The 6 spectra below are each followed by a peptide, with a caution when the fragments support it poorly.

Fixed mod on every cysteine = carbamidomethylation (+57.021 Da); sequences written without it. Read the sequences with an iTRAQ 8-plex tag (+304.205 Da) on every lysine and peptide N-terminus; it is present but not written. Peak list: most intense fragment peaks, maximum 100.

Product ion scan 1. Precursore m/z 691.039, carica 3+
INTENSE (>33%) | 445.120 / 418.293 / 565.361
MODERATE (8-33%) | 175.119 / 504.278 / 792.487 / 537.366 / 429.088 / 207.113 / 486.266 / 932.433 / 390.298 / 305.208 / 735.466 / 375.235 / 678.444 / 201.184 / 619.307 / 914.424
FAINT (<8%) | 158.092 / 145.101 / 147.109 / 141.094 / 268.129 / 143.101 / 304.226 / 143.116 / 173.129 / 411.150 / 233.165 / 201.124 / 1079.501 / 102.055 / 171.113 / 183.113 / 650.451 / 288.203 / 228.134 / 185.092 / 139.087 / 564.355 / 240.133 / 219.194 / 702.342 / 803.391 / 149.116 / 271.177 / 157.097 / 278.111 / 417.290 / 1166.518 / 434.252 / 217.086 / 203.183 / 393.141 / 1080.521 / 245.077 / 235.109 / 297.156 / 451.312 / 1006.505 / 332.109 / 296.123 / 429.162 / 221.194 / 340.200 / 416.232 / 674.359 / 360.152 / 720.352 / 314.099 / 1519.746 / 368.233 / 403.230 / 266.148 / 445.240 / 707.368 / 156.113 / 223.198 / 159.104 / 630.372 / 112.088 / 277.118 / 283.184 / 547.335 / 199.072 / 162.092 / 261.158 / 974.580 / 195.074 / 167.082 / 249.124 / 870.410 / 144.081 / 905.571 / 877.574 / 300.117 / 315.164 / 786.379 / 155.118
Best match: unknown

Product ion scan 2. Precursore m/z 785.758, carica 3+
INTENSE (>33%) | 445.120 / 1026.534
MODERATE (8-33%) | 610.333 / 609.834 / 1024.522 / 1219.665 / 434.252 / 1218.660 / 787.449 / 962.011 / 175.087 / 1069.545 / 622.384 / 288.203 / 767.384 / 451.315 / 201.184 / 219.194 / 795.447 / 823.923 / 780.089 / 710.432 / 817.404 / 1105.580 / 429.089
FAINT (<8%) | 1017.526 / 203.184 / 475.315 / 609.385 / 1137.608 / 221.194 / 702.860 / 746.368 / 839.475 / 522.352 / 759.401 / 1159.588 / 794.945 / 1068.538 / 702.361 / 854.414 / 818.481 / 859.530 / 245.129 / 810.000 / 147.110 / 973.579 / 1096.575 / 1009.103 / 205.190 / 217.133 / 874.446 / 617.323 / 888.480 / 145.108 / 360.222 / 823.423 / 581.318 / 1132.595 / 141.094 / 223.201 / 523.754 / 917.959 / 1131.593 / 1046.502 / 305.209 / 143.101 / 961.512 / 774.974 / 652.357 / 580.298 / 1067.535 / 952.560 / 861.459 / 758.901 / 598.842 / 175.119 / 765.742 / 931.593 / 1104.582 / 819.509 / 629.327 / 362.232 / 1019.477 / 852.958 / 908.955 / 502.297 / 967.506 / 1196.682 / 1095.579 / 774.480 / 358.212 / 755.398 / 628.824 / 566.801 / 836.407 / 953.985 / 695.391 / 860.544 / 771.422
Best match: EFADSLGIPFLETSAK and a sodium ion in place of a proton (+21.982 Da), position not fixed by the fragments - 90%
Fragment matches: intact tag 305.21, int(IPF) 358.21, b1 434.25, y1 451.32, y2 522.35, b2 581.32, y3 609.39, y8++ 609.83, y8++ isotope 610.33, b3 652.36, y4 710.43, b4 767.38, precursor-NH3+++ 780.09, y12++ 794.95, y12++ isotope 795.45, b5-H2O 836.41, b5 854.41, y5 861.46, y15++ 961.51, b6 967.51, b7 1024.52, y7-NH3 1104.58, b8 1137.61, y8 1218.66, y8 isotope 1219.67

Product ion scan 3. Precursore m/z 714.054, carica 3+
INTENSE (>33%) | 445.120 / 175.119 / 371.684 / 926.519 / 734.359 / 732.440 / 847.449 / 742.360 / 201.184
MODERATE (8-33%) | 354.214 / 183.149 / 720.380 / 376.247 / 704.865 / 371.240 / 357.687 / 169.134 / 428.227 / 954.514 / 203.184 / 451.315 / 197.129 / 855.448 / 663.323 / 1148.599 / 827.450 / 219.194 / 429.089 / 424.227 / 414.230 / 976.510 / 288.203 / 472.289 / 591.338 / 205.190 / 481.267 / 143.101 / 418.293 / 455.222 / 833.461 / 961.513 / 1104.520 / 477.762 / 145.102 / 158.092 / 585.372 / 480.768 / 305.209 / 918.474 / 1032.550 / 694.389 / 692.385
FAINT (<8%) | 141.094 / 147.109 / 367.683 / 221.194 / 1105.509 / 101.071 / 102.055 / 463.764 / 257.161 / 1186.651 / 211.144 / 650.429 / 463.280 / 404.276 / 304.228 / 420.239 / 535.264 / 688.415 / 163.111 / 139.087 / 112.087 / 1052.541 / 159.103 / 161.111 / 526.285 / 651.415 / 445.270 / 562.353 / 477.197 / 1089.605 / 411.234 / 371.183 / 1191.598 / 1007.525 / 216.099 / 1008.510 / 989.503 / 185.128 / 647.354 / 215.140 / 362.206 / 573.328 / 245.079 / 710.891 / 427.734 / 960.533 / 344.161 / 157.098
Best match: ASQELVPIEDFITPVR with a sodium ion in place of a proton (+21.982 Da); the site is not settled - 90%
From protein: Large ribosomal subunit protein mL40 (Mrpl40, P83565) | Protein positions: 78-93
Fragment matches: Imm-Q 101.07, Imm-E 102.06, Imm-R-NH3 112.09, y1-NH3 158.09, y1 175.12, y2-NH3 257.16, intact tag 305.21, y3-NH3 354.21, int(FIT) 362.21, y3 371.24, b1 376.25, b2-H2O 445.27, b2 463.28, y4 472.29, b3-H2O 573.33, y5 585.37, b3 591.34, y6 732.44, b4 742.36, a5 827.45, b5 855.45, a6 926.52, b6 954.51, y8 976.51, y9 1089.61, y10 1186.65

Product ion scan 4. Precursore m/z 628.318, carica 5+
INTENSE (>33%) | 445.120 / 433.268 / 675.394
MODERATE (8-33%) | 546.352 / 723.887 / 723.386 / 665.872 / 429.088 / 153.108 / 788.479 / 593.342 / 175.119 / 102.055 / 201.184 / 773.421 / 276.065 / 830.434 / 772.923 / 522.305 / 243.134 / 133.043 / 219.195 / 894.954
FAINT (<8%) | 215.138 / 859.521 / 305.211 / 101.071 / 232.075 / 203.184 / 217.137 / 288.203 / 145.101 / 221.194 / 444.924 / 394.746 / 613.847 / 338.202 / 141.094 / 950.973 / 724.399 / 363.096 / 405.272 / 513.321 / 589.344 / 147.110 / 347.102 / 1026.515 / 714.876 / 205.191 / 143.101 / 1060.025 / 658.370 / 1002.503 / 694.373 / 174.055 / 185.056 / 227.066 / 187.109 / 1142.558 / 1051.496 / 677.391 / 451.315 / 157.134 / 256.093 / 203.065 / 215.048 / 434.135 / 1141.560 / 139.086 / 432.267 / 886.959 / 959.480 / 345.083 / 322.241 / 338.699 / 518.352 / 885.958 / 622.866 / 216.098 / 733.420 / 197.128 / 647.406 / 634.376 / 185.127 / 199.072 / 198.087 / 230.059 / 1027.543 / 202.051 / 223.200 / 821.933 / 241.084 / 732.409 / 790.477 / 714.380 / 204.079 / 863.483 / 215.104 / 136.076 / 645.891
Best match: QIELACDSQEDVDSW(+31.99)KASFLR - 90%
Theoretical neutral mass: 3136.5597 Da | From protein: Dynamin-2 (Dnm2, P39052) | Protein positions: 602-622 | Order not fixed by the main ion series: S8-Q9, S14-W15, S18-F19
Fragment matches: Imm-Q 101.07, Imm-E 102.06, Imm-C(cam) 133.04, int(LA-CO) 157.13, y1 175.12, int(DS-H2O) 185.06, int(LA) 185.13, int(DV-CO) 187.11, int(SQ-H2O) 198.09, int(DS) 203.07, int(AC-CO) 204.08, int(DV) 215.10, int(IE-CO) 215.14, int(SQ) 216.10, int(AC) 232.08, int(IE) 243.13, int(CD) 276.07, y2 288.20, intact tag 305.21, int(CDS-H2O) 345.08, int(ACD) 347.10, int(CDS) 363.10, a1 405.27, b1 433.27, int(ACDS) 434.14, y6++ 513.32, a2 518.35, y4 522.31, b2 546.35, y5 593.34, y7-NH3++ 613.85, a3 647.41, b3-NH3 658.37, y8++ 665.87, b3 675.39, y9-H2O++ 714.38, y9-NH3++ 714.88, y9++ 723.39, y9++ isotope 723.89, y9++ 2nd isotope 724.40, y10++ 772.92, y10++ isotope 773.42, b4 788.48, y11-NH3++ 821.93, y11++ 830.43, b5 859.52, y12-H2O++ 885.96, y12++ 894.95, y14++ 1002.50, y15-NH3++ 1051.50, y15++ 1060.03

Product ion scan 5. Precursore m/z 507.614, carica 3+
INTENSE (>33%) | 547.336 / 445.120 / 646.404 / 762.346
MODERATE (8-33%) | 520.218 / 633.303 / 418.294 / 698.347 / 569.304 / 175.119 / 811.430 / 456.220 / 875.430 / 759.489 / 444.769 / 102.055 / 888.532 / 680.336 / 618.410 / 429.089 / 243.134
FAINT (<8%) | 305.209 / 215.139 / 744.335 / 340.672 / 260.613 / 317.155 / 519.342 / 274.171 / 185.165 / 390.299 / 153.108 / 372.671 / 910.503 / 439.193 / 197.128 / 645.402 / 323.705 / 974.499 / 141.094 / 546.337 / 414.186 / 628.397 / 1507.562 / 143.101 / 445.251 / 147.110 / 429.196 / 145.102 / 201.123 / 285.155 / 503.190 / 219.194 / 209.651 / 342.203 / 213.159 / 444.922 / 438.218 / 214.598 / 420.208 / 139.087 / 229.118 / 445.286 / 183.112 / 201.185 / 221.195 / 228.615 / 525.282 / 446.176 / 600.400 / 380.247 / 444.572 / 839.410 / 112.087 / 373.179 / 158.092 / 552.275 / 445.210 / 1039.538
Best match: IEVIEIM(+15.99)T(-18.01)DR - 55%; alternatively IEVIEIM(+15.99)TD(-18.01)R - 35%
Fragment matches under the best match: Imm-E 102.06, Imm-R-NH3 112.09, y1-NH3 158.09, y1 175.12, int(VI-CO) 185.17, int(EV-CO) 201.12, int(VI) 213.16, int(IE-CO) 215.14, y4-CH4SO++ 228.62, int(EV) 229.12, int(IE) 243.13, y4++ 260.61, y5-CH4SO++ 285.16, intact tag 305.21, y5++ 317.16, int(EVI) 342.20, y6-H2O++ 372.67, y3 373.18, a1 390.30, b1 418.29, y7++ 438.22, y4-CH4SO 456.22, y4-NH3 503.19, a2 519.34, y4 520.22, b2 547.34, y9++ 552.28, y5-CH4SO 569.30, a3 618.41, b3-H2O 628.40, y5 633.30, b3 646.40, y6-CH4SO 698.35, y6-H2O 744.34, b4 759.49, y6 762.35, y7-CH4SO 811.43, y7 875.43, b5 888.53, y8-CH4SO 910.50, y8 974.50, y9-CH4SO 1039.54

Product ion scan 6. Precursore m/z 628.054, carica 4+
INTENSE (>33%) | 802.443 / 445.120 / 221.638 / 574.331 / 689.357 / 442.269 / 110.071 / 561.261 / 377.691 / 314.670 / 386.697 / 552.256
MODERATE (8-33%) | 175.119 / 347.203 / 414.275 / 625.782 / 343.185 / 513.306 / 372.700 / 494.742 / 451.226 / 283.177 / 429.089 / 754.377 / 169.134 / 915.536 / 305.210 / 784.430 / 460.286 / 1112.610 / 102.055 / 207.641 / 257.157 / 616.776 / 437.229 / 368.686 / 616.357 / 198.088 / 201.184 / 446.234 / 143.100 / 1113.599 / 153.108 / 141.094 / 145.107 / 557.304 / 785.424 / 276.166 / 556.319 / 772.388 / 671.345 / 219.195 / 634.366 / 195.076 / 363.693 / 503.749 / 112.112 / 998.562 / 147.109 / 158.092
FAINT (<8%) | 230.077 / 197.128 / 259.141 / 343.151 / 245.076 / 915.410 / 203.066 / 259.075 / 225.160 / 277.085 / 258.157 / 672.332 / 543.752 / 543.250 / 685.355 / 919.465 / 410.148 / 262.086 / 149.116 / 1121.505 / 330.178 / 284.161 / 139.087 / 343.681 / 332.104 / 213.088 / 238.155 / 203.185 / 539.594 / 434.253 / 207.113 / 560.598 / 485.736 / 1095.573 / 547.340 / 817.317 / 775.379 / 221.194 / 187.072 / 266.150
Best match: no reliable match

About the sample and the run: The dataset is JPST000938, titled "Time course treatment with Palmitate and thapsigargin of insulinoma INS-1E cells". The sample is from Rattus rattus. Peptides were generated by digestion with trypsin. Recorded with HCD fragmentation (instrument: LTQ Orbitrap Velos).